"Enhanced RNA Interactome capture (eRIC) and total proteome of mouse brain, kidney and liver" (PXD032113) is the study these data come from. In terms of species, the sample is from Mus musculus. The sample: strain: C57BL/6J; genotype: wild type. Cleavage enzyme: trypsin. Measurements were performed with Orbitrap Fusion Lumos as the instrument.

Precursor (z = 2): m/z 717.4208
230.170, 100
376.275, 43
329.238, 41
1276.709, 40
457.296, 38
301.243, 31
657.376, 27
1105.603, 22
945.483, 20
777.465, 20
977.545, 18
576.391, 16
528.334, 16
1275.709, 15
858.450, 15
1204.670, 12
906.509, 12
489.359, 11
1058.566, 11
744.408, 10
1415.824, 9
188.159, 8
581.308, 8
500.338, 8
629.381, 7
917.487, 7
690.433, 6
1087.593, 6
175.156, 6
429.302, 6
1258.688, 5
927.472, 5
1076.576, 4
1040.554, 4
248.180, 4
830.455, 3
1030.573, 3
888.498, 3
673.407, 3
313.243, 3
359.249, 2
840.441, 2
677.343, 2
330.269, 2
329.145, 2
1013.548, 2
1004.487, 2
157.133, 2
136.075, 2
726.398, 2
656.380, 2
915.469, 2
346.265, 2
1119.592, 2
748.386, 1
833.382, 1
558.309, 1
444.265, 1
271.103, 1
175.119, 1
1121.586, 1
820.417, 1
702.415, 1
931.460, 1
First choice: (tmt)-VQAESNSIK(tmt) (secure, 99%)
Error: -1.5 ppm
Explained intensity: 78%
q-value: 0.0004
Taxon: Mus musculus
Measured neutral mass: 1432.827 Da
Fragment annotation: [(376.275, "y1 +K(tmt)"), (489.359, "y2 +I"), (576.391, "y3 +S"), (690.433, "y4 +N"), (777.465, "y5 +S"), (906.509, "y6 +E"), (977.545, "y7 +A"), (1105.603, "y8 +Q"), (329.238, "b1 +(tmt)-V"), (457.296, "b2 +Q"), (528.334, "b3 +A"), (657.376, "b4 +E"), (744.408, "b5 +S"), (858.450, "b6 +N"), (945.483, "b7 +S"), (1058.566, "b8 +I"), (359.249, "y1-NH3"), (673.407, "y4-NH3"), (888.498, "y6-H2O"), (1087.593, "y8-H2O"), (726.398, "b5-H2O"), (840.441, "b6-H2O"), (927.472, "b7-H2O"), (1040.554, "b8-H2O"), (301.243, "a1"), (429.302, "a2"), (500.338, "a3"), (629.381, "a4"), (830.455, "a6"), (917.487, "a7"), (1030.573, "a8"), (329.145, "int(QAE)"), (230.170, "cleaved tag")]